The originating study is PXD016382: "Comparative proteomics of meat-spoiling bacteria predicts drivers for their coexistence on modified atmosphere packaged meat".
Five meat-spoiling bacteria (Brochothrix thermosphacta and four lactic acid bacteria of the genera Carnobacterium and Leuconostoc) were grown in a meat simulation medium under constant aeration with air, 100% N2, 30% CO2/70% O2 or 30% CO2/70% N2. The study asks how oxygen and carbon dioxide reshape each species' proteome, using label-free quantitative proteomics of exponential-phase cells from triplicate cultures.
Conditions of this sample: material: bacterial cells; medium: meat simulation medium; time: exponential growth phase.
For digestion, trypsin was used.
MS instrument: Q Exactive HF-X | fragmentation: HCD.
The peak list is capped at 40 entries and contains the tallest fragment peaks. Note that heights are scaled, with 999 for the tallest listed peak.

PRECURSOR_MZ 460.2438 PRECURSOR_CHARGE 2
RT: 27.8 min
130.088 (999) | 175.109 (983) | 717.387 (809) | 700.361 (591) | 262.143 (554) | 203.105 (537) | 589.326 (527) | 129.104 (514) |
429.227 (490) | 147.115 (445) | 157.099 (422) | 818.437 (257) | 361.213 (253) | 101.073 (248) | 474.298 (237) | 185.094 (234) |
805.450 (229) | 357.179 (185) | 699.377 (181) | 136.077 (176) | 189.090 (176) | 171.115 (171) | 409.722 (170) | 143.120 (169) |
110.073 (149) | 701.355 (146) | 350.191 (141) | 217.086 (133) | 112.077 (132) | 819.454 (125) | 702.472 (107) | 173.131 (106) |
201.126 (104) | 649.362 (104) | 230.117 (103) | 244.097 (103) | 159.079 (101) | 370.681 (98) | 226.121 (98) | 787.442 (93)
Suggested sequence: TTQDLVDK, 90%
Calculated mass: 918.4658 Da
Mass error: +7.8 ppm
Cleavages seen: 7 of 7
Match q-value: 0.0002
Order not fixed by the main ion series: none
Fragment assignments: y1 at 147.115, y2 at 262.143, y3 at 361.213, y4 at 474.298, y5 at 589.326, y6 at 717.387, y7 at 818.437, y7^2 at 409.722, b2 at 203.105, y1-H2O at 129.104, y1-NH3 at 130.088, y6-H2O at 699.377, y6-NH3 at 700.361, y6-H2O^2 at 350.191, b2-H2O at 185.094, a2 at 175.109, internal-TQ at 230.117, internal-QD at 244.097, internal-QDL at 357.179, Q immonium at 101.073